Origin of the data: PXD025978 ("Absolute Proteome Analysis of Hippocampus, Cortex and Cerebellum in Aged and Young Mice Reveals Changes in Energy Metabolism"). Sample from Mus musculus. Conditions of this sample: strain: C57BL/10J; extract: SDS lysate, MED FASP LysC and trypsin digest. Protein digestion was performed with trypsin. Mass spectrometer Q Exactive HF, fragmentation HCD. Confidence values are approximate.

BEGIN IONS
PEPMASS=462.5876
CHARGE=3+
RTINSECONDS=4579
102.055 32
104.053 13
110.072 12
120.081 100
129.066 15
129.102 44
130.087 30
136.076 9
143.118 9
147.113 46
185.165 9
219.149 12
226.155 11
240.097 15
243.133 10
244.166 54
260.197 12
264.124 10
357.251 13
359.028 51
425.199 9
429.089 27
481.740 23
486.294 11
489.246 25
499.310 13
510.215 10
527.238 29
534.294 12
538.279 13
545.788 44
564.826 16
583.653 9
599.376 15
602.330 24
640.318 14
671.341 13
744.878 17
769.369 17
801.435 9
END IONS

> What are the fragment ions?
147.113 [y1 +K] | 244.166 [y2 +P] | 357.251 [y3 +L] | 486.294 [y4 +E] | 599.376 [y5 +L] | 499.310 [y8^2 +RLE] | 564.826 [y9^2 +M] | 129.102 [y1-18] | 130.087 [y1-17] | 226.155 [y2-18] | 240.097 [b2-18] | 527.238 [b4-18] | 264.124 [b4-18^2] | 640.318 [b5-18] | 769.369 [b6-18] | 102.055 [a1] | 104.053 [immonium M]

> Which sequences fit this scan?
EQMRLELELPK
P(correct): 0.99

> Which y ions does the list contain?
y1, y2, y3, y4, y5, y8 and y9.

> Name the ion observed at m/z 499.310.
m/z 499.310 is labelled y8^2, which refers to the last 8 residues (RLELELPK), charge 2+.

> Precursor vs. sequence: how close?
The computed m/z is 462.5868; the error is therefore +1.8 ppm.

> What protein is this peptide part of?
Phosphodiesterase (Pde4b, Q8VBU5), residues 24 to 34.